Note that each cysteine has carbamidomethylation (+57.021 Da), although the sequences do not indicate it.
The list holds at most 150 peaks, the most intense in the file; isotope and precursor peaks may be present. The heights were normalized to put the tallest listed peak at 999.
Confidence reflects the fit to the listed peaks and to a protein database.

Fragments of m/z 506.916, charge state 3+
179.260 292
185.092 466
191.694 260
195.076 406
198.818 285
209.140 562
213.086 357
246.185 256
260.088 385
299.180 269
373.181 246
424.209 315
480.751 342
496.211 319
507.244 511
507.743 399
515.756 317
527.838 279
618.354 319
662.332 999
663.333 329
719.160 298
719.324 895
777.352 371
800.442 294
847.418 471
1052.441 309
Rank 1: ETDNVIKDEDNVK - 90%
Modifications: none
Intensity explained: 25%
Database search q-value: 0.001
Precursor neutral mass: 1517.726 Da
Stretches of unproven order: E1-V5, D8-N11, V12-K13
Labelled peaks:
- 246.185: y2
- 719.324: y6
- 847.418: y7
- 424.209: y7 2+
- 480.751: y8 2+
- 213.086: b2-H2O

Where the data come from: Conditions of this sample: organism: Plasmodium falciparum; strain: NF54; extract: streptavidin pull-down of biotinylated proteins; method: nanoLC-MS/MS Orbitrap Exploris 480 DDA positive mode. Proteolysis was carried out with trypsin. Tandem mass spectra were obtained by HCD.